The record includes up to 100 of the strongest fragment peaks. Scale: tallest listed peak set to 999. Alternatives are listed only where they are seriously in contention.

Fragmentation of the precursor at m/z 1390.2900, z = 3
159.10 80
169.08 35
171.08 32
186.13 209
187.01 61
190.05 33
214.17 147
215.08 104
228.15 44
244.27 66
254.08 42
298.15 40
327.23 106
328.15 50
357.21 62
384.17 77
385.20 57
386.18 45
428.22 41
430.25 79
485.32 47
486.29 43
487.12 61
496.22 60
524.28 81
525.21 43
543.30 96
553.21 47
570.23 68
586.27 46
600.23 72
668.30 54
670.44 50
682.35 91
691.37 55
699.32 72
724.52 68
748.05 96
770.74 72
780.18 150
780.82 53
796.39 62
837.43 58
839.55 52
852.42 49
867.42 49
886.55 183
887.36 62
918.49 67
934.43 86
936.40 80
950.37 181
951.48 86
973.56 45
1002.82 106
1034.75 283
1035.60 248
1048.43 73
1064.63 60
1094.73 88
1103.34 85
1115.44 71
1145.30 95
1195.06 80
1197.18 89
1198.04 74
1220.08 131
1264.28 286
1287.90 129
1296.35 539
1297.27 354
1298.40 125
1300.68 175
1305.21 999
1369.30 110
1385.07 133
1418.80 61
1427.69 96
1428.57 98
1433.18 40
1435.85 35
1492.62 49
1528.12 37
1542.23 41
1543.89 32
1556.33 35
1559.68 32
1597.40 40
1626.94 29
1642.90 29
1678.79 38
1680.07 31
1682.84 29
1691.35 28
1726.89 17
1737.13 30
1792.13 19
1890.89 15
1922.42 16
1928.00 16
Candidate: NVLGWQDANSTEFDPTTSHPVVVDMPEHN[Deamidated]PGQM[Oxidation]GGTMR
How sure: 0.50
Also possible: NVLGWQDANSTEFDPTTSHPVVVDMPEHN[Deamidated]PGQMGGTM[Oxidation]R (confidence 0.45)
Protein match: CTP synthase 1 (CTPS1, P17812)
Protein positions: 412-449
Protein's organism: Homo sapiens
Precursor neutral mass: 4167.848 Da
Peak annotations (first sequence):
159.10,immonium W
186.13,a2
214.17,b2
327.23,b3
384.17,b4
543.30,b10++
553.21,b5-NH3
570.23,b5
668.30,y6
780.18,y14++
867.42,b8-NH3
950.37,y9
951.48,y9 13C
1034.75,y19++
1048.43,y10-NH3
1094.73,y20-H2O++
1103.34,y20++
1296.35,y24++
1305.21,b24++
1427.69,y26++
1428.57,y13

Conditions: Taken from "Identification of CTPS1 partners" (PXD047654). Sample source (organism): Homo sapiens. Conditions of this sample: strain: HEK293T; material: cells; extract: GFP-Trap immunoprecipitate, on-bead tryptic digest. The enzyme used for digestion was trypsin. These are HCD spectra acquired on Orbitrap Fusion. Expect fragment mass errors of up to 0.5 m/z.